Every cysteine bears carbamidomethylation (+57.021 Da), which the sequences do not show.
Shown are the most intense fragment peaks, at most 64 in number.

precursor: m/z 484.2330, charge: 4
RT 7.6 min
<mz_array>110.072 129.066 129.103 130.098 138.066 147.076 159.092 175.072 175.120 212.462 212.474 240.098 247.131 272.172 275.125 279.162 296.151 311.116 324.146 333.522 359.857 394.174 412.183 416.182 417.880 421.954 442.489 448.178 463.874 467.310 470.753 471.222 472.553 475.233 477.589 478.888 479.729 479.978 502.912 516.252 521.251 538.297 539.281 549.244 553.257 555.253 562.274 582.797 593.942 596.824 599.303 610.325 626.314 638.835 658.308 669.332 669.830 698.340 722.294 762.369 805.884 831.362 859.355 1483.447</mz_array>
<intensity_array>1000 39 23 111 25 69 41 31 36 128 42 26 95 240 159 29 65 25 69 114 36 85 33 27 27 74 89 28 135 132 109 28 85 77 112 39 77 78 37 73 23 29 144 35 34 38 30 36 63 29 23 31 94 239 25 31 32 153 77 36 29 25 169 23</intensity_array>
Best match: HWSQGSSSHASRPQEPR (confidence 99%)
Elemental formula: C80H120N30O27 | Calculated mass: 1932.8939 Da | Backbone bonds with an ion: 10 of 16 | From protein: E3 ubiquitin-protein ligase Arkadia (RNF111, Q6ZNA4) | Location: 347-363 | Species: Homo sapiens | Stretches of unproven order: H1-W2, A10-E15
Identified fragments: 175.120 y1, 272.172 y2, 470.753 y8^2, 539.281 y9^2, 359.857 y9^3, 582.797 y10^2, 417.880 y11^3, 669.830 y12^2, 698.340 y13^2, 762.369 y14^2, 805.884 y15^2, 324.146 b2, 296.151 a2, 479.729 precursor-H2O^4, 479.978 precursor-NH3^4, 147.076 int SS-CO, 175.072 int SS, 110.072 imm(H), 159.092 imm(W)

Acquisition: The sample was sourced from Homo sapiens. Sample details: strain: U2OS; material: cells; method: Q Exactive HF; fraction: F5. The method of fragmentation was HCD.